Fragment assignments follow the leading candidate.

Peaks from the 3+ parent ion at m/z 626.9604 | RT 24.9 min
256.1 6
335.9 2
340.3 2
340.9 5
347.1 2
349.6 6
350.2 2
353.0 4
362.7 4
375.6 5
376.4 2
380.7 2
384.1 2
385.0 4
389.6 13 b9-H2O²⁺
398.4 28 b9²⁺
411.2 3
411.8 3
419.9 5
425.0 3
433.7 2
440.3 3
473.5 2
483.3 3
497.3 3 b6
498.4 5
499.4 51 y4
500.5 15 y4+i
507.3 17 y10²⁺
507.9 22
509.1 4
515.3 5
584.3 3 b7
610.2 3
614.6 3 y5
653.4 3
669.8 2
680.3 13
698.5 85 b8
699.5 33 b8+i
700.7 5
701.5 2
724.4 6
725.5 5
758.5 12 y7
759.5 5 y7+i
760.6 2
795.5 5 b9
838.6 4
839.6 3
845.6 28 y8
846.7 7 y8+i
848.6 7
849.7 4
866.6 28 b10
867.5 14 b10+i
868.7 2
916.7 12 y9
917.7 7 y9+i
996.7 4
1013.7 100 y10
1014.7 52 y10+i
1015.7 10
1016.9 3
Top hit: AGSHSGSNPAPASGSDPINR [near certain]
PTMs: none; Chemical formula: C75H119N27O30; Calculated mass: 1877.8616 Da; Precursor mass error: -1.2 ppm; Explained intensity: 73%; Residues whose order the peaks leave open: A1-G6, G14-S15, P17-R20

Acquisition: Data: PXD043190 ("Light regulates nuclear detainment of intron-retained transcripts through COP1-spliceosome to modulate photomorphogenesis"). The sample is from Arabidopsis thaliana. The sample: genotype: DCS4 overexpression (Flag tag); treatment: immunoprecipitation bait DCS4 (Flag tag). Proteins were proteolysed with trypsin. Run on Orbitrap Fusion, fragmented with HCD. Low-resolution MS/MS; allow 0.5 m/z on fragment masses.